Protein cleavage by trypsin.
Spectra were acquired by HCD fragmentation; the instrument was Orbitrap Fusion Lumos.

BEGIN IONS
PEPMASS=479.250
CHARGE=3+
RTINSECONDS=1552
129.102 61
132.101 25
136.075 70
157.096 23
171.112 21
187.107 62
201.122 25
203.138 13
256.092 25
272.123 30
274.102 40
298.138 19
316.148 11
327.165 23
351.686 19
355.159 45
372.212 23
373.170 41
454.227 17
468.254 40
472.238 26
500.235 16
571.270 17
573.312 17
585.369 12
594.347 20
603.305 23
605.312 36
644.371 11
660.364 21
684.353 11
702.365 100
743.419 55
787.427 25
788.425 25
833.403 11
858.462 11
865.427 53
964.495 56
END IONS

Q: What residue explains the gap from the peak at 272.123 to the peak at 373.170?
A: Here the gap is 101.047, a match for threonine (T) with its residue mass of 101.048.

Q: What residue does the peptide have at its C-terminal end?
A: Leucine or isoleucine (L/I).

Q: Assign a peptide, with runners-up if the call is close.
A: VGDTVVYPHHGAAL, 99%

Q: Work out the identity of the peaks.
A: 129.102 (a2) | 132.101 (y1) | 136.075 (immonium Y) | 157.096 (b2) | 201.122 (TV internal) | 203.138 (y2) | 256.092 (GDT-H2O internal) | 272.123 (b3) | 274.102 (GDT internal) | 298.138 (DTV-H2O internal) | 316.148 (DTV internal) | 351.686 (y7^2) | 355.159 (b4-H2O) | 373.170 (b4) | 454.227 (b5-H2O) | 468.254 (y5) | 472.238 (b5) | 500.235 (PHHGA internal) | 571.270 (PHHGAA internal) | 605.312 (y6) | 702.365 (y7) | 865.427 (y8) | 964.495 (y9)

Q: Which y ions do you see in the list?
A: y1, y2, y5, y6, y7, y8 and y9.

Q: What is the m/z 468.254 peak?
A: The peak at m/z 468.254 is assigned to y5, which represents the last 5 residues (HGAAL), charge 1+.